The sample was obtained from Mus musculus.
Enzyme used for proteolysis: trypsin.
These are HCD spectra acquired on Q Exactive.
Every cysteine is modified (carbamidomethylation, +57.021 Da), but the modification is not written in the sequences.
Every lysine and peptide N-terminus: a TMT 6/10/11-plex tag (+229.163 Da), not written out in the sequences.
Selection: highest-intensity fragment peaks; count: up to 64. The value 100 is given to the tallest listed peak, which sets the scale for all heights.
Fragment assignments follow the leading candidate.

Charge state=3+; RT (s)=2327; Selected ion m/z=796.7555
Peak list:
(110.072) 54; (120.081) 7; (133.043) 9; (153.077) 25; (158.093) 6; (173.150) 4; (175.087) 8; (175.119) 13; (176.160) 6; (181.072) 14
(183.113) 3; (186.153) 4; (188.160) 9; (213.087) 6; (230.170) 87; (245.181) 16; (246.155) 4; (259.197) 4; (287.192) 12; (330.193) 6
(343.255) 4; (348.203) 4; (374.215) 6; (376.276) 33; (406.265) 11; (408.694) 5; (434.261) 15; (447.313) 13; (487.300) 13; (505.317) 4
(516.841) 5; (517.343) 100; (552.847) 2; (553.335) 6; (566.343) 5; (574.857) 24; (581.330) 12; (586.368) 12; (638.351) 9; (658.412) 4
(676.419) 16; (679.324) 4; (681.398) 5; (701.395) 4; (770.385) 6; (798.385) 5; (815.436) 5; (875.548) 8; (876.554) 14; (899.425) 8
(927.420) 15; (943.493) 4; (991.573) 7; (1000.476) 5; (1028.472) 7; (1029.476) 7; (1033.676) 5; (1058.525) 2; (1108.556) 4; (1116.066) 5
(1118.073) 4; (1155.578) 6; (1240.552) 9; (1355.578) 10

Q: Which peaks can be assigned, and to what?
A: y1 +K (376.276); y2 +A (447.313); y4 +TQ (676.419); y5 +K (1033.676); y5^2 (517.343); y6^2 +D (574.857); b1 +G (287.192); b2 +F (434.261); b3 +F (581.330); b4 +G (638.351); b5 +C (798.385); b6 +E (927.420); b7 +T (1028.472); b9 +PD (1240.552); b10 +D (1355.578); y4-H2O (658.412); y6-NH3^2 (566.343); a1 (259.197); a2 (406.265); a3 (553.335); a5 (770.385); a6 (899.425); a7 (1000.476); int PD (213.087); immonium F (120.081); immonium C(cam) (133.043); intact tag (230.170); b7+i (1029.476)

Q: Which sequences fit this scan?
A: GFFGCETPDDKTQAK
Confidence: 99%

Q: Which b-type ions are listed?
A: b1, b2, b3, b4, b5, b6, b7, b9 and b10.